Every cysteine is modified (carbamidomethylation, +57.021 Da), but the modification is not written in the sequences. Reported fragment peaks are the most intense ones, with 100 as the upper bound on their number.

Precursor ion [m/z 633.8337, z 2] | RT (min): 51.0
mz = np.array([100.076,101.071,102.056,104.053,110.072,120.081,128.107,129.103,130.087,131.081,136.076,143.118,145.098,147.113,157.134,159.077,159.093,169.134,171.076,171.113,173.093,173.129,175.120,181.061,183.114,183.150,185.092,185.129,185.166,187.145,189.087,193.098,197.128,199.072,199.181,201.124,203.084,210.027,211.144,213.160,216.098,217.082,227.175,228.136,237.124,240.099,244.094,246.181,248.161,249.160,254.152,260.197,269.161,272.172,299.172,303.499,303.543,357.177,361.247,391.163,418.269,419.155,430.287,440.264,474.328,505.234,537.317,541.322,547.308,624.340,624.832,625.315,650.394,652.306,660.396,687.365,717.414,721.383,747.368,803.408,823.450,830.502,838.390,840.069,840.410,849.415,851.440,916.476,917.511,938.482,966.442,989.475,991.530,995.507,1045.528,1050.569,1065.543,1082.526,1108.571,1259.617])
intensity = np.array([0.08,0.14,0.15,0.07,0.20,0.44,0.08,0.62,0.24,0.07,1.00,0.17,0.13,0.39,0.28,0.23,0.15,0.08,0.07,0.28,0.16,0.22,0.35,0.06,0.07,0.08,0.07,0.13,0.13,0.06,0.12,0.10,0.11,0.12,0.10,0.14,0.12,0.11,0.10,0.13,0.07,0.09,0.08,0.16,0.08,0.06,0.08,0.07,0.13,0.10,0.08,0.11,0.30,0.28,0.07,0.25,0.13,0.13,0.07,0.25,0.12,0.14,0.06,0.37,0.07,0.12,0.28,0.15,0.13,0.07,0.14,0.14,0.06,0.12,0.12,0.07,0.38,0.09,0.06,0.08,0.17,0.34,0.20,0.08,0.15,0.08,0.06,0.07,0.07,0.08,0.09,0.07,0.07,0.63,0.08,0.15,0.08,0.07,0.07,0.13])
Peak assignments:
102.056,imm(E)
129.103,y1-H2O+
130.087,y1-NH3+
131.081,a2+
136.076,imm(Y)
147.113,y1+
159.077,b2+
228.136,int GLG
254.152,b3-H2O+
260.197,y2+
418.269,y4+
547.308,y5+
624.832,precursor-H2O++
625.315,precursor-NH3++
660.396,y6+
823.450,y7+
849.415,b8+
938.482,y8+
989.475,b10-H2O+
995.507,y9+
1108.571,y10+
Ranking:
* TGLGDYIETGIK | 99%
PTMs: none | Calculated monoisotopic mass: 1265.6503 Da | Precursor error: +2.0 ppm | Intensity explained: 31% | Protein match: Diadenylate cyclase (cdaA, A0ABT6T9H3) | Observed mass: 1265.653 Da | Residues whose order the peaks leave open: T1-G2, T9-G10

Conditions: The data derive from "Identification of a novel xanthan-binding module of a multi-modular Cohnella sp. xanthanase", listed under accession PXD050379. Biological source: Cohnella sp. The sample: strain: 56 VKM B-36720; genome: JAZDQE000000000; material: culture supernatant (secretome); extract: in-gel tryptic digest. Proteolysis: trypsin. Mass spectrometer: Q Exactive HF. Fragmentation method: HCD.